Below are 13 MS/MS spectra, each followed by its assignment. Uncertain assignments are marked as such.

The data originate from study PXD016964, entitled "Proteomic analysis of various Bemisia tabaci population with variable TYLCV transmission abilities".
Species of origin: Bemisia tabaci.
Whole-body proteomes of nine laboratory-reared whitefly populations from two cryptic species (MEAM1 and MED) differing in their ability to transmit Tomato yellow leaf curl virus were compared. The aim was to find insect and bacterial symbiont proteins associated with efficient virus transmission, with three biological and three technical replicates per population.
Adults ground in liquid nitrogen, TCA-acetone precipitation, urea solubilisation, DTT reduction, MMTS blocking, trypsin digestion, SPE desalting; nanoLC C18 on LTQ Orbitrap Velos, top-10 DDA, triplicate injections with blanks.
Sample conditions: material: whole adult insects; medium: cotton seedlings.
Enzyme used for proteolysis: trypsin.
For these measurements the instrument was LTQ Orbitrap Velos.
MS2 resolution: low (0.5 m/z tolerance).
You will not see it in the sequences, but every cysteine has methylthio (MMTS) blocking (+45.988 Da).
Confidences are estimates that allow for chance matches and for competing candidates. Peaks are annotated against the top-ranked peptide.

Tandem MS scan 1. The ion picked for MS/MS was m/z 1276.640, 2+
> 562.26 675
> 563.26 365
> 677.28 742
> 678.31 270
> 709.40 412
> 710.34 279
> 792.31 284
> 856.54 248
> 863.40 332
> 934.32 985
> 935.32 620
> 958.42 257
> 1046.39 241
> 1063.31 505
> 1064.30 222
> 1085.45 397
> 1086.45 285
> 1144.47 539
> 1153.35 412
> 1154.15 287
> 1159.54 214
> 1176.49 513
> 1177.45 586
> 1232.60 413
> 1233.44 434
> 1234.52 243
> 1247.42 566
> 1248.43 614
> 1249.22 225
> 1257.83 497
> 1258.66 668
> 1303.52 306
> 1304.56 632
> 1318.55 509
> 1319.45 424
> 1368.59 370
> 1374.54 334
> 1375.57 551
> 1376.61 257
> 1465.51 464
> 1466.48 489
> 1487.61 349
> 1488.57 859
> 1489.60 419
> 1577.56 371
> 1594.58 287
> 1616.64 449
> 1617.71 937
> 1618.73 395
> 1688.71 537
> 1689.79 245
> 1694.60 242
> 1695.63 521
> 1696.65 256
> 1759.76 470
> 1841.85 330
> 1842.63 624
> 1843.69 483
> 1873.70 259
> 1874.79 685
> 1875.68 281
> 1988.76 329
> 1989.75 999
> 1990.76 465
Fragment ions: y6 562.26, y7 +D 677.28, y8 +D 792.31, y9 +A 863.40, y10 +A 934.32, y11 +E 1063.31, y12 +L 1176.49, y13 +A 1247.42, y14 +A 1318.55, y15 +F 1465.51, y17 +TQ 1694.60, y18 +F 1841.85, b6 709.40, b7 +F 856.54, b9 +TQ 1085.45, b10 +F 1232.60, b11 +A 1303.52, y11-NH3 1046.39, y12-NH3 1159.54, y7 13C 678.31, y10 13C 935.32, y11 13C 1064.30, b9 13C 1086.45, y14 13C 1319.45, y15 13C 1466.48
Top hit: KPLEQIFTQFAALEAADDGSGDVK via the M+2 peak
Est. probability: 0.70
Also possible: KPLEQIFTQ(deam)FAALEAADDGSGDVK via the M+1 peak [0.25]
The extra dalton could be deamidation or an isotope peak.

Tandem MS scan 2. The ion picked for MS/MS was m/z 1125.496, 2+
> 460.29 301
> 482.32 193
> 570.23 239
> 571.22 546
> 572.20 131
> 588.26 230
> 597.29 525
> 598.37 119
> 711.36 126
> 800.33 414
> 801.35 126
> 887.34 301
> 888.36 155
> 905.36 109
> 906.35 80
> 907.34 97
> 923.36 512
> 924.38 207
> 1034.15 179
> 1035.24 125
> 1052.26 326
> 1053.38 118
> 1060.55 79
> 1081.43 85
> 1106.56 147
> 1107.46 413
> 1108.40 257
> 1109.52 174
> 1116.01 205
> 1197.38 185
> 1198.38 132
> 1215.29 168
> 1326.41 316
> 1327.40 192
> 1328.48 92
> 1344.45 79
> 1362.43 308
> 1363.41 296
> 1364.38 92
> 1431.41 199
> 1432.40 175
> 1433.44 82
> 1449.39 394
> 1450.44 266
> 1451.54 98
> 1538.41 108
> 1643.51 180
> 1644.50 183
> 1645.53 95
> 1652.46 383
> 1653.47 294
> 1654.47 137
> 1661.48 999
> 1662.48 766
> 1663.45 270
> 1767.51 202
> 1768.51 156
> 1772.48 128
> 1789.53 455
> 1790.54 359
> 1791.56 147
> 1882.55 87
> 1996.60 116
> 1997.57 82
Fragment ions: y4 460.29, y5 +Q 588.26, y7 +PD 800.33, y8 +S 887.34, y11 +EYF 1326.41, y13 +PD 1538.41, y14 +N 1652.46, y15 +D 1767.51, y16 +D 1882.55, b4 482.32, b5 +D 597.29, b6 +N 711.36, b8 +PD 923.36, b9 +E 1052.26, b10 +Y 1215.29, b11 +F 1362.43, b12 +S 1449.39, b14 +PD 1661.48, b15 +Q 1789.53, y5-H2O 570.23, b8-H2O 905.36, b11-H2O 1344.45, b12-H2O 1431.41, b14-H2O 1643.51, b15-NH3 1772.48, y9 or b9-H2O 1034.15, y10 or b10-H2O 1197.38, parent-H2O(2+) 1116.01, b5 13C 598.37, y7 13C 801.35, y8 13C 888.36, b8 13C 924.38, b9 13C 1053.38, y11 13C 1327.40, b11 13C 1363.41, b12 13C 1450.44, y14 13C 1653.47, b14 13C 1662.48, y15 13C 1768.51, b15 13C 1790.54
Top hit: RPLDDNPDEYFSPDQPESK via the M+1 peak
Est. probability: 0.85
PTMs: none

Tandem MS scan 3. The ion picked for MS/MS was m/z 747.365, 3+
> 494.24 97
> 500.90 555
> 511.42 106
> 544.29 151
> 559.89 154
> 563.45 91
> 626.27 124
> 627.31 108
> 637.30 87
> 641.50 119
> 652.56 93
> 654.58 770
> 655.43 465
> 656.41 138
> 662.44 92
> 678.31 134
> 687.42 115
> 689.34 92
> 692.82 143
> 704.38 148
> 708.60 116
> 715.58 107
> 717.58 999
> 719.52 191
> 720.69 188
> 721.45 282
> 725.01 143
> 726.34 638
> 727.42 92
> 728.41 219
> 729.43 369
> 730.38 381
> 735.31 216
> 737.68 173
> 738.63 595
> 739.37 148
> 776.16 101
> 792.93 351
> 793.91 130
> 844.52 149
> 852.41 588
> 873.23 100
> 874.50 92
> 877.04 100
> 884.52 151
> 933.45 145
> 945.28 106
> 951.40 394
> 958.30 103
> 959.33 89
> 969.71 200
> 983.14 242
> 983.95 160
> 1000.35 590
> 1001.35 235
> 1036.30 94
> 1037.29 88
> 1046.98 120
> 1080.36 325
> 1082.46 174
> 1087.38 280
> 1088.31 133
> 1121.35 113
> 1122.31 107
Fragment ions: y8 884.52, y10(2+) +PH 559.89, y11(2+) +Y 641.50, y13(2+) +GV 719.52, y14(2+) +L 776.16, y15(2+) +H 844.52, y18(3+) +TGD 654.58, b6 689.34, b9 +LGV 958.30, b10 +Y 1121.35, b12(2+) +PH 678.31, b13(2+) +N 735.31, b14(2+) +D 792.93, b16(2+) +PA 877.04, b17(2+) +L 933.45, b18(2+) +V 983.14, b19(2+) +Q 1046.98, b13-H2O(2+) 726.34
Top hit: YDTGDHLGVYPHNDPALVQK via the M+1 peak
Est. probability: 0.99
PTMs: none

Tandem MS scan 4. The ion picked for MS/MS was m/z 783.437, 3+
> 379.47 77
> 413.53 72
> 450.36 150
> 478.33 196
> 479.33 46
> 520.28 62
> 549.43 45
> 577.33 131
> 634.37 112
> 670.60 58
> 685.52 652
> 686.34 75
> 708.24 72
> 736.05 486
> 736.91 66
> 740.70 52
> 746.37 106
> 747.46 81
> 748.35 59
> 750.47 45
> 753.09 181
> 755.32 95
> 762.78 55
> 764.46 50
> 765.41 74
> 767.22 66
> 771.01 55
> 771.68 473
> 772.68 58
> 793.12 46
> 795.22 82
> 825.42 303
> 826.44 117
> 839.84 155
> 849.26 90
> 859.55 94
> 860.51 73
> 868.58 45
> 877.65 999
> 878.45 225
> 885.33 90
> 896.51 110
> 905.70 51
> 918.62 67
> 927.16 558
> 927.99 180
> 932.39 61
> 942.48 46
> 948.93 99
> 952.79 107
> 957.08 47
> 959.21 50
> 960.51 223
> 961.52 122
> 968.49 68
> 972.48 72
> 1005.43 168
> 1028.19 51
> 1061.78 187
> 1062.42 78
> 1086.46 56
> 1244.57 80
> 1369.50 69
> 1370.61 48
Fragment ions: y4 520.28, y7 +PHA 825.42, y8 +F 972.48, y9 +N 1086.46, y11 +PW 1369.50, y11(2+) 685.52, y12(2+) +T 736.05, y14(2+) +LI 849.26, y16(2+) +VG 927.16, y18(2+) +GV 1005.43, y19(2+) +I 1061.78, b8 764.46, b5-NH3 478.33, b6-NH3 577.33, b7-NH3 634.37, b8-H2O 746.37, b9-H2O 859.55, b10-H2O 960.51, b14-H2O(2+) 753.09, y15(2+) or b9 877.65, b5-NH3 13C 479.33, y7 13C 826.44, b10-H2O 13C 961.52, y11 13C 1370.61
Top hit: QPIGVVGLITPWNFPHAMITR via the M+1 peak
Est. probability: 0.85
Also possible: Q(deam)PIGVVGLITPWNFPHAMITR [0.10]
The extra dalton could be deamidation or an isotope peak.
PTMs: none

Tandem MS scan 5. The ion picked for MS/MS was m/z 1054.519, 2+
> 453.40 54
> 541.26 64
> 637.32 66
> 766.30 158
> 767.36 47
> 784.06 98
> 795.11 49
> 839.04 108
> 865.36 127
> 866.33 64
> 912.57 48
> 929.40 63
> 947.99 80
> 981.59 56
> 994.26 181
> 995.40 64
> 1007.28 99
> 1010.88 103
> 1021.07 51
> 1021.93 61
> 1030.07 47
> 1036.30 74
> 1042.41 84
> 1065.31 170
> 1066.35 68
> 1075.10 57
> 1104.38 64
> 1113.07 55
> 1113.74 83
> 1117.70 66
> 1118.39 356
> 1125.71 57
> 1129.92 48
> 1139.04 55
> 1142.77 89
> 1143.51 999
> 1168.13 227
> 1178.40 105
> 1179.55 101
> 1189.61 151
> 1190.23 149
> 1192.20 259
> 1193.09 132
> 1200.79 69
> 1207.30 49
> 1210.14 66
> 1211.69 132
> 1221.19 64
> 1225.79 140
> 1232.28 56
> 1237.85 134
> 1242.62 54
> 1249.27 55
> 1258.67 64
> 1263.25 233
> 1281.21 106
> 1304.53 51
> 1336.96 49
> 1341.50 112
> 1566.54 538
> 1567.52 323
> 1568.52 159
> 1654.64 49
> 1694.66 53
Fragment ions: y5 637.32, y7 +VE 865.36, y8 +E 994.26, y9 +A 1065.31, y10 +L 1178.40, y11 +Y 1341.50, y13 +PQ 1566.54, y13(2+) 784.06, y14 +Q 1694.66, y16(2+) +AE 947.99, b5 541.26, b7 +PQ 766.30, b8 +Y 929.40, b9 +L 1042.41, b11 +AE 1242.62, b15 1654.64, b7 13C 767.36, y7 13C 866.33, y8 13C 995.40, y9 13C 1066.35, y13 13C 1567.52
Top hit: VLAEQPQYLAEVEALCER via the M+1 peak
Est. probability: 0.99
PTMs: only the fixed ones

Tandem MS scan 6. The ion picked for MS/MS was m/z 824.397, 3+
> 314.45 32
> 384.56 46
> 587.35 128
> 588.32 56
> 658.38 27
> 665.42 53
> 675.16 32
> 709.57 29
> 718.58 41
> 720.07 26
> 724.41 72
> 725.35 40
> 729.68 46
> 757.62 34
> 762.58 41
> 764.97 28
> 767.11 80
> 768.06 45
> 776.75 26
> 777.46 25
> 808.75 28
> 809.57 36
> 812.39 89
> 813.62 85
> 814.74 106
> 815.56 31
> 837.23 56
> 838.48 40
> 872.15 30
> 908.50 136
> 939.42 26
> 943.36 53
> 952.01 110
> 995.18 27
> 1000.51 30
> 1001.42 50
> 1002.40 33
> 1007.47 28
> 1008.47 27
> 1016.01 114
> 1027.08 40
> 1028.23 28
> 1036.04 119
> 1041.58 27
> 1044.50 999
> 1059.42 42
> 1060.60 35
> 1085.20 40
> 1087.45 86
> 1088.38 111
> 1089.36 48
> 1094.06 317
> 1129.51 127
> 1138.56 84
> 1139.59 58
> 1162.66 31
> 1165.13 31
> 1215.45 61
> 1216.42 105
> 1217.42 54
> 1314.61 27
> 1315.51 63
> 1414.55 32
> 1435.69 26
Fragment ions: y6 665.42, y7 +F 812.39, y11 1314.61, y16(2+) 908.50, y17(2+) +S 952.01, y18(2+) +Q 1016.01, y20(2+) +VG 1094.06, y21(2+) +A 1129.51, y22(2+) +A 1165.13, b16(2+) 764.97, y14-H2O(2+) or y14-NH3(2+) 814.74, b12 or y19(2+) 1044.50
Top hit: AAAAVGQSGLMSLYDAMFAQYGVK, carrying a sodium ion in place of a proton (+21.982 Da) at an undetermined site
Est. probability: 0.90

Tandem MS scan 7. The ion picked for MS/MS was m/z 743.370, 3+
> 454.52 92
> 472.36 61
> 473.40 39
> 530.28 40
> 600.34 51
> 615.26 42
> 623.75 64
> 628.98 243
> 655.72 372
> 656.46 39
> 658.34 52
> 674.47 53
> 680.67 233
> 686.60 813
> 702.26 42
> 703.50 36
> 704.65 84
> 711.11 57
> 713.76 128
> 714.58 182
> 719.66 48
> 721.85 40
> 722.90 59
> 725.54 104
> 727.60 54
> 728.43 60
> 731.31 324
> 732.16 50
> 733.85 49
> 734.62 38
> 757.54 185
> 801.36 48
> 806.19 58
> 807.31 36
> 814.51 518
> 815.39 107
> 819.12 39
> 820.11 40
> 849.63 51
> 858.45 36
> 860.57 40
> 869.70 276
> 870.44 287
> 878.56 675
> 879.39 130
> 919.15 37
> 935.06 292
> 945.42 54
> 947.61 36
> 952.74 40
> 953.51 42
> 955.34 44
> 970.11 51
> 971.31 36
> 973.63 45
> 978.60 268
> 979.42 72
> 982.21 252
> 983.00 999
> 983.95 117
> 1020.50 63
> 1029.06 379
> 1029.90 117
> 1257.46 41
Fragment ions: y6 702.26, y9 +SGV 945.42, y12(2+) +PDV 628.98, y15(2+) +SGL 757.54, y16(2+) +N 814.51, y17(2+) +Q 878.56, y18(2+) +L 935.06, y19(2+) +S 978.60, y20(2+) +T 1029.06, y20(3+) 686.60, b5 472.36, b6 +Q 600.34, y17-H2O(2+) 869.70, b10-H2O 953.51
Top hit: AVTSLQNSGLPDVSGVVCHVAK via the M+1 peak
Est. probability: 0.90
PTMs: only the fixed ones

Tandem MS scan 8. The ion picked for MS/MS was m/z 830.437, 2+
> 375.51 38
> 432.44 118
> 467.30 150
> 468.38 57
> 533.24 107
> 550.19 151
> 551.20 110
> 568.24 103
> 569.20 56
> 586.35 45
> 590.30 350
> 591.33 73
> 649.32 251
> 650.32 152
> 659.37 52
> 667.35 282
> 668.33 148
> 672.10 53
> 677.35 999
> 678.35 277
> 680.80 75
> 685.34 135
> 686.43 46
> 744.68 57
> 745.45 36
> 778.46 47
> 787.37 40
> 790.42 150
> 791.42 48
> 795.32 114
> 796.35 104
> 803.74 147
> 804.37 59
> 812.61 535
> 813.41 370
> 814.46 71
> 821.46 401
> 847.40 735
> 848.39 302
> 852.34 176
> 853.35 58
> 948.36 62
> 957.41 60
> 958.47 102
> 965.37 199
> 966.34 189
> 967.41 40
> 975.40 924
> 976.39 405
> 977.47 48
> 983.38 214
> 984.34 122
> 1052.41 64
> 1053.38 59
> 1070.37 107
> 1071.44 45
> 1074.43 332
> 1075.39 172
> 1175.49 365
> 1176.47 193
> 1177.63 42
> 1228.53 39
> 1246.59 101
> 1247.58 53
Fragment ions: y4 432.44, y5 +T 533.24, y6 +G 590.30, y7 +S 677.35, y8 +I 790.42, y9 +G 847.40, y10 +Q 975.40, y11 +V 1074.43, y12 +T 1175.49, y13 +A 1246.59, y14(2+) +N 680.80, b6 586.35, b7 +V 685.34, b10 +QGI 983.38, b11 +S 1070.37, y7-H2O 659.37, y10-H2O 957.41, y10-NH3 958.47, b5-H2O 467.30, b6-H2O 568.24, b7-H2O 667.35, b8-H2O 795.32, b9-H2O 852.34, b10-H2O 965.37, b11-H2O 1052.41, parent-H2O(2+) 821.46, b5-H2O 13C 468.38, y6 13C 591.33, y7 13C 678.35, b7 13C 686.43, y8 13C 791.42, y9 13C 848.39, y10 13C 976.39, b10 13C 984.34, b11 13C 1071.44, y11 13C 1075.39, y12 13C 1176.47, y13 13C 1247.58
Top hit: EGLNATVQGISGTGSLR
Est. probability: 0.99
PTMs: none
Specificity: one end was not made by the enzyme

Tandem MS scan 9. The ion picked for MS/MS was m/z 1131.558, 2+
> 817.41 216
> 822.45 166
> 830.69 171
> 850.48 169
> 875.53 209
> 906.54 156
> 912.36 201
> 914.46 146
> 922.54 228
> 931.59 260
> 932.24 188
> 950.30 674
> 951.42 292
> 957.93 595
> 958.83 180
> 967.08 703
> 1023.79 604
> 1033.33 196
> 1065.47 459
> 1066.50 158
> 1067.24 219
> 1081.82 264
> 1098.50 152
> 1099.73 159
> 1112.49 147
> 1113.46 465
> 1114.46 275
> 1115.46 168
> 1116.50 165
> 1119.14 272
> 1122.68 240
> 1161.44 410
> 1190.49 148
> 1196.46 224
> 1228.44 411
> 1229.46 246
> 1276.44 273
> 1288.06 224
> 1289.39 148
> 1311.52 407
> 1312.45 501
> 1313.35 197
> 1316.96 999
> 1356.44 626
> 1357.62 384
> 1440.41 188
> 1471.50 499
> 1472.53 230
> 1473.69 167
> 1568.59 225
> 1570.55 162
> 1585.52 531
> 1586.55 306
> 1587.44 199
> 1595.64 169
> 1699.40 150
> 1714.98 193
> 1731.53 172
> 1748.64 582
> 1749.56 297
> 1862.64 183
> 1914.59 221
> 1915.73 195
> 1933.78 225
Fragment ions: y8 950.30, y9 +D 1065.47, y10 +Y 1228.44, y11 +K 1356.44, y12 +D 1471.50, y13 +N 1585.52, y14 +Y 1748.64, y15(2+) +L 931.59, y16(2+) +A 967.08, y17(2+) +I 1023.79, b9 1033.33, b10 +Y 1196.46, b11 +D 1311.52, b12 +E 1440.41, b16 1914.59, y8-H2O 932.24, y13-NH3 1568.59, y14-NH3 1731.53, b13-NH3 1570.55, b16(2+) or y16-H2O(2+) 957.93, y8 13C 951.42, y9 13C 1066.50, y10 13C 1229.46, y11 13C 1357.62, y12 13C 1472.53, y13 13C 1586.55, y14 13C 1749.56, b16 13C 1915.73
Top hit: SQIALYNDKYDEFQQALSK via the M+1 peak
Est. probability: 0.98
PTMs: none

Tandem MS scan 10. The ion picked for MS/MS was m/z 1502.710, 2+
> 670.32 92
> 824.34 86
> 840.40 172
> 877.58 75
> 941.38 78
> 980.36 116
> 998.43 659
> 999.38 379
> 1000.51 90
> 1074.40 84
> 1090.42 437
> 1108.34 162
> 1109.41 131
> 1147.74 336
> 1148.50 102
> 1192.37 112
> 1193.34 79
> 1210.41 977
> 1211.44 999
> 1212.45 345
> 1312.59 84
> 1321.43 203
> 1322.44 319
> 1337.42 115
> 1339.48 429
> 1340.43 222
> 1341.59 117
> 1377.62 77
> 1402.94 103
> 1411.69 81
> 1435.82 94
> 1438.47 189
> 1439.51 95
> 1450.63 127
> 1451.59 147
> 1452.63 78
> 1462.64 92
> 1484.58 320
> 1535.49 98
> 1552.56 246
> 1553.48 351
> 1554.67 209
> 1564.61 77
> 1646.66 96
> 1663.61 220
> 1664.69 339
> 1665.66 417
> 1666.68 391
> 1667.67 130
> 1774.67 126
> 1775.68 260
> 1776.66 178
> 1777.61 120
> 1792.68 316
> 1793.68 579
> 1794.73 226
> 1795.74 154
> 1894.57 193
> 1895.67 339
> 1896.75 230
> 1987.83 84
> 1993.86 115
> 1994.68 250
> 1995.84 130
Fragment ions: y8 840.40, y9 +T 941.38, y10 +G 998.43, y12 +PD 1210.41, y13 +E 1339.48, y14 +V 1438.47, y15 +N 1552.56, y16 +L 1665.66, y17 +Q 1793.68, y19 +VT 1993.86, y22(2+) +DGK 1147.74, b10 1108.34, b12 +TQ 1337.42, b13 +L 1450.63, b14 +N 1564.61, b15 +V 1663.61, b16 +E 1792.68, y10-H2O 980.36, y13-H2O 1321.43, y13-NH3 1322.44, y15-NH3 1535.49, b15-NH3 1646.66, b16-H2O 1774.67, b18-NH3 1987.83, b7 or y16-H2O(2+) 824.34, b10-H2O or y21(2+) 1090.42, y12-H2O or b11-NH3 1192.37, y17-H2O or b16-NH3 1775.68, y10 13C 999.38, b10 13C 1109.41, y13 13C 1340.43, y14 13C 1439.51, y16 13C 1666.68, y17 13C 1794.73
Top hit: YSMVIDDGKVTQLNVEPDGTGLSCSLSK via the M+2 peak
Est. probability: 0.50
Also possible: YSMVIDDGKVTQLN(deam)VEPDGTGLSCSLSK via the M+1 peak [0.40]
The extra dalton could be deamidation or an isotope peak.

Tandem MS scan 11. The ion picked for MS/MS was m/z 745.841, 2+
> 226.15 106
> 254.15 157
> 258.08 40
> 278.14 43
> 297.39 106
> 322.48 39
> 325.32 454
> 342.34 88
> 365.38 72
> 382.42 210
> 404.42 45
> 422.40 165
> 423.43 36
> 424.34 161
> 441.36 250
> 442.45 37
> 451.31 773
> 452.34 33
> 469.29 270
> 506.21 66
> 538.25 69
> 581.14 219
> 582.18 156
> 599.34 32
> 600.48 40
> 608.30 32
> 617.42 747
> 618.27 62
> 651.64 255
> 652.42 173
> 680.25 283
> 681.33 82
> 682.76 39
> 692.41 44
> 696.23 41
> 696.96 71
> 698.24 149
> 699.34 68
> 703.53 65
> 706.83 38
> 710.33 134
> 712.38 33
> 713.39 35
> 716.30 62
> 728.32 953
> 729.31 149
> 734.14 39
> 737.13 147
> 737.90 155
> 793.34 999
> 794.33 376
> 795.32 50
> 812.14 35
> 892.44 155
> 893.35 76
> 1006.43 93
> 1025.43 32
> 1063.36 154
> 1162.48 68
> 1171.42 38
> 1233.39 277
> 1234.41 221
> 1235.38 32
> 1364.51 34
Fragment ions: y4 538.25, y6 +SA 696.23, y7 +P 793.34, y8 +V 892.44, y11 +PN(deam)E 1233.39, y11(2+) 617.42, b2 +EQ 258.08, b5 +PN(deam)E 599.34, b6 +V 698.24, b5-H2O 581.14, b6-H2O 680.25, parent-H2O(2+) 737.13, b6-H2O 13C 681.33, b6 13C 699.34, y7 13C 794.33, y8 13C 893.35, y11 13C 1234.41
Top hit: EQPN(deam)EVPSAYEAR
Est. probability: 0.90
PTMs: deamidation on N4

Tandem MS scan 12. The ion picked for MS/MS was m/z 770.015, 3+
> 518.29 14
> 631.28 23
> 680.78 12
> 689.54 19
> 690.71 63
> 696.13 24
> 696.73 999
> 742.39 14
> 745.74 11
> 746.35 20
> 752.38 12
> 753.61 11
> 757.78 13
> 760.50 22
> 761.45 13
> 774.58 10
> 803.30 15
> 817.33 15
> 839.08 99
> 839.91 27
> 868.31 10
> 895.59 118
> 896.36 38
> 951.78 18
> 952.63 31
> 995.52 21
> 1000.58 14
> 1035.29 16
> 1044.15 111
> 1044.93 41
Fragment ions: y15(2+) 839.08, y16(2+) +L 895.59, y18(2+) +SL 995.52, y19(2+) +P 1044.15, y19(3+) 696.73, b6 631.28, b7 +E 760.50, b7 13C 761.45
Top hit: ACPSLLEGIQVDCYGGHSPLR via the M+1 peak
Est. probability: 0.85
PTMs: only the fixed ones

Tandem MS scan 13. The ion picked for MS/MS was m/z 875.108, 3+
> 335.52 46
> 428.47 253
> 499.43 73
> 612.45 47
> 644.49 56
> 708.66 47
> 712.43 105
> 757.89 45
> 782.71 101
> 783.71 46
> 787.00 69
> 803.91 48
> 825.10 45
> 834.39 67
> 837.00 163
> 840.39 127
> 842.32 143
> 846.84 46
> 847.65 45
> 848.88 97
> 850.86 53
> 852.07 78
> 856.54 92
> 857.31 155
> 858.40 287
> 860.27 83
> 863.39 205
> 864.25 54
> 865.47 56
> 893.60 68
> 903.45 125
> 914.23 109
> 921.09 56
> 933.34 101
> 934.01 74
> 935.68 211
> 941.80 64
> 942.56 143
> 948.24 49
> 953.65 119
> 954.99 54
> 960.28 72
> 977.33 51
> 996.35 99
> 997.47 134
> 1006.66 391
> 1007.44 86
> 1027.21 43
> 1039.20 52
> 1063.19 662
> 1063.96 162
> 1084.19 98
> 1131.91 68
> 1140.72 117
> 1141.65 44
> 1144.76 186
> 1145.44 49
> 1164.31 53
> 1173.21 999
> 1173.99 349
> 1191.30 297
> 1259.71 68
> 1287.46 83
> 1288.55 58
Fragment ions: y10 1287.46, y10(2+) 644.49, y16(2+) 1006.66, y17(2+) +I 1063.19, y18(2+) +Y 1144.76, y19(2+) +G 1173.21, y20(3+) +Y 837.00, b5 612.45, y16-H2O(2+) 997.47, a7 842.32, y7-NH3 or b14-H2O(2+) 863.39, y10 13C 1288.55
Top hit: N(deam)YGYIEEPQLKPYFEFKDTLK
Est. probability: 0.60
Also possible: NYGYIEEPQLKPYFEFKDTLK via the M+1 peak [0.30]
The extra dalton could be deamidation or an isotope peak.